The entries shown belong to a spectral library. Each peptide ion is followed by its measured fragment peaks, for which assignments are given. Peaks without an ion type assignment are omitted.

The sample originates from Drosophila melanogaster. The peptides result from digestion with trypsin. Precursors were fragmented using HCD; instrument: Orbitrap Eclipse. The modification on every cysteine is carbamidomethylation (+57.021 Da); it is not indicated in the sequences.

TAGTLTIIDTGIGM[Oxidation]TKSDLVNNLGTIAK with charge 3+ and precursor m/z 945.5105
peak(159.076, 13)(internal-GT) peak(173.092, 41)(b2) peak(187.144, 21)(internal-TL-CO) peak(197.128, 16)(internal-TL-H2O)
peak(200.139, 11)(y2-H2O) peak(215.139, 25)(internal-TL) peak(218.150, 21)(y2) peak(230.113, 31)(b3)
peak(313.150, 54)(b4-H2O) peak(331.161, 36)(b4) peak(331.234, 13)(y3) peak(426.234, 39)(b5-H2O)
peak(444.246, 15)(b5) peak(489.302, 32)(y5) peak(527.282, 44)(b6-H2O) peak(545.293, 13)(b6)
peak(640.365, 18)(b7-H2O) peak(830.470, 29)(y8) peak(839.444, 21)(b17++) peak(924.493, 15)(y18++)
peak(924.997, 18)(y18++ M+1) peak(929.540, 17)(y9) peak(943.020, 14)(y19-CH4SO++) peak(943.522, 21)(y19-CH4SO++ M+1)
peak(975.020, 32)(y19++) peak(975.521, 48)(y19++ M+1) peak(1000.534, 14)(y20-CH4SO++) peak(1001.037, 25)(y20-CH4SO++ M+1)
peak(1032.534, 36)(y20++) peak(1042.619, 13)(y10) peak(1057.075, 25)(y21-CH4SO++) peak(1057.577, 39)(y21-CH4SO++ M+1)
peak(1080.570, 13)(y21-NH3++) peak(1089.075, 51)(y21++) peak(1089.576, 100)(y21++ M+1) peak(1113.616, 18)(y22-CH4SO++)
peak(1114.119, 28)(y22-CH4SO++ M+1) peak(1145.618, 29)(y22++) peak(1146.118, 49)(y22++ M+1) peak(1157.647, 12)(b12)
peak(1164.139, 19)(y23-CH4SO++) peak(1164.641, 41)(y23-CH4SO++ M+1) peak(1196.141, 37)(y23++) peak(1196.642, 81)(b13-H2O)
peak(1244.682, 40)(y12) peak(1372.772, 12)(y13) peak(1613.883, 12)(y16-CH4SO) peak(1677.884, 16)(b17)
ID confidence: firm

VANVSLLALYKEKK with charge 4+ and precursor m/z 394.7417
peak(136.076, 78)(immonium Y) peak(143.118, 23)(a2) peak(147.113, 100)(y1) peak(171.113, 28)(b2)
peak(275.208, 25)(y2) peak(285.156, 51)(b3) peak(404.747, 27)(y6++) peak(440.270, 22)(y7++)
peak(532.346, 31)(y4) peak(695.407, 61)(y5) peak(808.490, 37)(y6) peak(879.527, 43)(y7)
ID confidence: firm

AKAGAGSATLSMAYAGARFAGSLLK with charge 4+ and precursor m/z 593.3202
peak(187.144, 24)(y3++) peak(200.139, 18)(b2) peak(260.197, 26)(y2) peak(290.117, 10)(internal-SMA)
peak(510.304, 18)(y10++) peak(543.289, 12)(b7) peak(545.822, 16)(y11++) peak(546.323, 18)(y11++ M+1)
peak(614.326, 18)(b8) peak(627.353, 62)(y12++) peak(662.872, 91)(y13++) peak(697.365, 36)(b9-H2O)
peak(715.374, 30)(b9) peak(728.393, 55)(y14++) peak(771.908, 100)(y15++) peak(828.453, 34)(b10)
peak(897.478, 9)(b11-H2O) peak(915.490, 12)(b11) peak(1019.596, 12)(y10) peak(1090.631, 13)(y11)
ID confidence: firm